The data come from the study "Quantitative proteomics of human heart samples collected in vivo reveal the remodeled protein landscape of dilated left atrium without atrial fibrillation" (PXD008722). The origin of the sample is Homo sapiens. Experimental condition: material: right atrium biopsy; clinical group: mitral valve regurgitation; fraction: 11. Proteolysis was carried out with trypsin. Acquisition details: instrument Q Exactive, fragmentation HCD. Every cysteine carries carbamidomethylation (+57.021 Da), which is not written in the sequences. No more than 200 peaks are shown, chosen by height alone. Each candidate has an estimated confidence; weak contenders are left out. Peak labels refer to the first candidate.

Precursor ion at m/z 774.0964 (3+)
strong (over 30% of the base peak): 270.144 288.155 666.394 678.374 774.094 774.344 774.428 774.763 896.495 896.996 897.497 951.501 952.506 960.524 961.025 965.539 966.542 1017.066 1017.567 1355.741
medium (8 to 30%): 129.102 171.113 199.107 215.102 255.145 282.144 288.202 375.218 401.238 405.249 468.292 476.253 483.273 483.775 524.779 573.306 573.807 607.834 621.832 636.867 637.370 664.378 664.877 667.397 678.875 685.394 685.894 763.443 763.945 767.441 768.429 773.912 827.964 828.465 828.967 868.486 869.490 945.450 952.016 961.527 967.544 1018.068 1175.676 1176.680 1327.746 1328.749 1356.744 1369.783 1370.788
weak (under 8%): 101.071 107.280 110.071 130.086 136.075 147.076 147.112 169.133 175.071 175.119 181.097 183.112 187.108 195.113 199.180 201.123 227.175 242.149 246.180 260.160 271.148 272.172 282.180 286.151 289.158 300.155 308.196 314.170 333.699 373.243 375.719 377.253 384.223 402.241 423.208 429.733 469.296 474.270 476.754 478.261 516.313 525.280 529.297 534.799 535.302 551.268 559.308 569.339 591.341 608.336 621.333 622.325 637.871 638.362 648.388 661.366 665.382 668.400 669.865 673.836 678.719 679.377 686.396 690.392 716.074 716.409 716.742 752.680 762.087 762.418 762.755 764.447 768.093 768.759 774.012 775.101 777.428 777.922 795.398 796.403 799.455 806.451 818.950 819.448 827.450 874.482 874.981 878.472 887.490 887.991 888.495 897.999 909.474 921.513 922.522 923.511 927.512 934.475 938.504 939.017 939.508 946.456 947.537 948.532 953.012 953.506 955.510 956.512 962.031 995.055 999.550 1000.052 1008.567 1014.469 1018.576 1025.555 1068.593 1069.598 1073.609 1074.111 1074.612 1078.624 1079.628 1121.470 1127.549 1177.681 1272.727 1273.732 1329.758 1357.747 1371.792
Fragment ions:
y1+	175.119
y2+	272.172
y4+	468.292
y5+	569.339
y6+	666.394
y6++	333.699
y7+	767.441
y7++	384.223
y8+	868.486
y9+	965.539
y9++	483.273
y10+	1078.624
y11+	1175.676
y12+	1272.727
y12++	636.867
y13+	1369.783
y13++	685.394
y14++	763.443
y15++	827.964
y16++	896.495
y17++	960.524
y18++	1017.066
y19++	1073.609
y19+++	716.074
b2+	175.071
b3+	288.155
b4+	401.238
b5+	529.297
b7+	795.398
b8+	951.501
b8++	476.253
b9++	524.779
b10++	573.306
b11++	621.832
b12+	1355.741
b12++	678.374
b14++	777.428
y2-NH3+	255.145
y6-H2O+	648.388
y7-H2O++	375.218
y9-H2O+	947.537
y9-H2O++	474.270
y16-H2O++	887.490
y17-NH3++	952.016
b3-H2O+	270.144
b8-NH3+	934.475
b12-NH3++	669.865
a2+	147.076
a3+	260.160
a4+	373.243
a12+	1327.746
prec-H2O+++	768.093
prec+++	774.094
internal-PT-CO	171.113
internal-PT-H2O	181.097
internal-SI-H2O	183.112
internal-PP	195.113
internal-PT	199.107
internal-IL-CO	199.180
internal-SI	201.123
internal-IL	227.175
internal-LQ	242.149
internal-PTT-H2O	282.144
internal-ER	286.151
internal-PTT	300.155
internal-PPL	308.196
internal-PPPL	405.249
internal-HER	423.208
internal-QHER	551.268
immonium Q	101.071
immonium H	110.071
b3-H2O+ M+1	271.148
b3+ M+1	289.158
y7-H2O++ M+1	375.719
b4+ M+1	402.241
y4+ M+1	469.296
b8++ M+1	476.754
y9++ M+1	483.775
b9++ M+1	525.280
b10++ M+1	573.807
y12++ M+1	637.370
y12++ M+2	637.871
y6+ M+1	667.397
y6+ M+2	668.400
b12++ M+1	678.875
b12++ M+2	679.377
y13++ M+1	685.894
y13++ M+2	686.396
y19+++ M+1	716.409
y19+++ M+2	716.742
y14++ M+1	763.945
y14++ M+2	764.447
prec+++ M+1	774.428
prec+++ M+2	774.763
prec+++ M+3	775.101
b7+ M+1	796.403
y15++ M+1	828.465
y15++ M+2	828.967
y8+ M+1	869.490
y16-H2O++ M+1	887.991
y16-H2O++ M+2	888.495
y16++ M+1	896.996
y16++ M+2	897.497
y16++ M+3	897.999
y9-H2O+ M+1	948.532
b8+ M+1	952.506
b8+ M+2	953.506
y17++ M+1	961.025
y17++ M+2	961.527
y17++ M+3	962.031
y9+ M+1	966.542
y9+ M+2	967.544
y18++ M+1	1017.567
y18++ M+2	1018.068
y18++ M+3	1018.576
y19++ M+1	1074.111
y19++ M+2	1074.612
y10+ M+1	1079.628
y11+ M+1	1176.680
y11+ M+2	1177.681
y12+ M+1	1273.732
a12+ M+1	1328.749
a12+ M+2	1329.758
b12+ M+1	1356.744
b12+ M+2	1357.747
y13+ M+1	1370.788
y13+ M+2	1371.792
Assignment: SSILQHERPPPLPTTPTPVPR
Assignment confidence: 99%
Matched intensity: 82%
Precursor neutral mass: 2319.267 Da
Order not shown by the fragments: P18-V19